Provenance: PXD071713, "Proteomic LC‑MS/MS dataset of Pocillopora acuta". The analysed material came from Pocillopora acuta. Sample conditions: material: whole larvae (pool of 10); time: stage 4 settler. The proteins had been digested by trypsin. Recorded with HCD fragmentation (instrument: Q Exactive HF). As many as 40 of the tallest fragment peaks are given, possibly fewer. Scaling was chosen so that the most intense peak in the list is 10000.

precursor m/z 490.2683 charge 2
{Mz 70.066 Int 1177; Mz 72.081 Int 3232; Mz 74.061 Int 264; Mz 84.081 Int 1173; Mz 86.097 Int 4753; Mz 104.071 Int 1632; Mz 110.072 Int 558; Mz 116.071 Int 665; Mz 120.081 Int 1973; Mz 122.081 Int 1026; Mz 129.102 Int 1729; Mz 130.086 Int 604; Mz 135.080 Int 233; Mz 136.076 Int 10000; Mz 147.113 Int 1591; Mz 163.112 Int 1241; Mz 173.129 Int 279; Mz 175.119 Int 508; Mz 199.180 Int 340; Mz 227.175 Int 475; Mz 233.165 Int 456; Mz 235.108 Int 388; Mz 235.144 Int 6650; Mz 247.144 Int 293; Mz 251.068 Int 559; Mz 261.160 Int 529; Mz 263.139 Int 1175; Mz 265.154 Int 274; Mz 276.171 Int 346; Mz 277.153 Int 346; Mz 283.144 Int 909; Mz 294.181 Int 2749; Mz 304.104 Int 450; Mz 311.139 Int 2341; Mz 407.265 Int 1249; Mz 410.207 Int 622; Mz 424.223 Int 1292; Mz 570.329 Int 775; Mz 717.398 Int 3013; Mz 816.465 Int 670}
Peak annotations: 72.08 (immonium V) | 84.08 (immonium K-NH3) | 86.10 (immonium L/I) | 120.08 (immonium F) | 129.10 (y1-H2O) | 130.09 (y1-NH3) | 136.08 (immonium Y) | 147.11 (y1) | 233.17 (int(LF-CO)) | 235.14 (a2) | 247.14 (int(VF)) | 261.16 (int(LF)) | 263.14 (b2) | 276.17 (y2-H2O) | 277.15 (y2-NH3) | 283.14 (int(FY-CO)) | 294.18 (y2) | 311.14 (int(FY)) | 407.27 (y3) | 410.21 (b3) | 424.22 (int(FYL)) | 570.33 (y4) | 717.40 (y5) | 816.47 (y6)
Likeliest peptide: YVFYLFK
Estimated probability: 0.99
Modifications: none
Elemental formula: C53H70N8O10
Precursor mass error: +0.6 ppm
Matched intensity: 83%
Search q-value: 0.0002
Neutral mass: 978.522 Da